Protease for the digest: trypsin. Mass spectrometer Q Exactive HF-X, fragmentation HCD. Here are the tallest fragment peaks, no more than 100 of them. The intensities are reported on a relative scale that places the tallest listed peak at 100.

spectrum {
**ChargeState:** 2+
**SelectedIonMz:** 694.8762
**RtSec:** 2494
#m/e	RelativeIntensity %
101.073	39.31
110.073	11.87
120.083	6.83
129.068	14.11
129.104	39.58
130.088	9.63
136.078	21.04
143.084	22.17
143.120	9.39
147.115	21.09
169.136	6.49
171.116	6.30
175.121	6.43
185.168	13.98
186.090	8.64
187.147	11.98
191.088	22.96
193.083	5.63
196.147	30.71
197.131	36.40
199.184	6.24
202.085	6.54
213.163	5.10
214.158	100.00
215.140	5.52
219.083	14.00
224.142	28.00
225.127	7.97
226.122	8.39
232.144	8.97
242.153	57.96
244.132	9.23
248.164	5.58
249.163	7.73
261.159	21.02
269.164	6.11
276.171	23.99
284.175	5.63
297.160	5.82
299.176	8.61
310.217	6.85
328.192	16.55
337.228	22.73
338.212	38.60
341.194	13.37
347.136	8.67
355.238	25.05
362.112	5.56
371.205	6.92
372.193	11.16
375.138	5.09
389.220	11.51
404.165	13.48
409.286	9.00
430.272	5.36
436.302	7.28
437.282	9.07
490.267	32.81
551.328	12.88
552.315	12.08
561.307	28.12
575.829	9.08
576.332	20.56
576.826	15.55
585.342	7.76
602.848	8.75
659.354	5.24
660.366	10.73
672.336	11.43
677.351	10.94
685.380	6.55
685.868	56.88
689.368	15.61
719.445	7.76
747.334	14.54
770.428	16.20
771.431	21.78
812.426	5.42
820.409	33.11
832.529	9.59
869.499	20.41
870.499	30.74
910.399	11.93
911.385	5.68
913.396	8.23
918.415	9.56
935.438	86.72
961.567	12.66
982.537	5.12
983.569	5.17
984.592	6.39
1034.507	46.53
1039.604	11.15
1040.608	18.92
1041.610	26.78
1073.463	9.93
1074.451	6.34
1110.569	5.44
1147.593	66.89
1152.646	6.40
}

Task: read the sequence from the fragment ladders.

Precursor record: m/z 694.8762 | charge 2+ | neutral mass 1387.738 Da.

y series, read from the C-terminus, beginning at water plus a proton (19.018):
y1 147.115: +128.097 = K
y2 261.159: +114.044 = N
y3 389.220: +128.061 = Q
y4 490.267: +101.047 = T
y5 561.307: +71.040 = A
y6 689.368: +128.061 = Q
y7 820.409: +131.041 = M
y8 935.438: +115.029 = D
y9 1034.507: +99.069 = V
y10 1147.593: +113.086 = L/I
Between the last y ion and the whole peptide (MH+): 241.15 = a gap that fits L/I + Q (order open)

The b ladder begins at 1.007 (a proton) and is read from the N-terminus:
b2 242.153: +241.146 = a gap that fits L/I + Q (order open)
b3 355.238: +113.085 = L/I

Result: {241.146}LVDMQATQNK, incomplete where a mass is shown. Leu and Ile weigh the same, so both are written L.

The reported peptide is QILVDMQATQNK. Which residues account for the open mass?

QI accounts for the 241.146 gap (calc. 241.143).
Its calculated mass is 1387.713 Da, and the precursor gives 1387.738.

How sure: 99%
Labelled peaks:
214.158 a2
935.438 y8
1147.593 y10
242.153 b2
685.868 p-H2O^2+
1034.507 y9
129.104 y1-H2O
101.073 a1
338.212 b3-NH3
820.409 y7
490.267 y4
561.307 y5
224.142 b2-H2O
355.238 b3
337.228 b3-H2O
147.115 y1
261.159 y2
328.192 LVD internal
689.368 y6
185.168 LV-CO internal
551.328 b5-H2O
552.315 b5-NH3
389.220 y3
672.336 y6-NH3
372.193 y3-NH3
130.088 y1-NH3
918.415 y8-NH3
244.132 y2-NH3
437.282 b4-NH3
225.127 b2-NH3
436.302 b4-H2O
1110.569 b10-H2O
213.163 LV internal
375.138 DMQ internal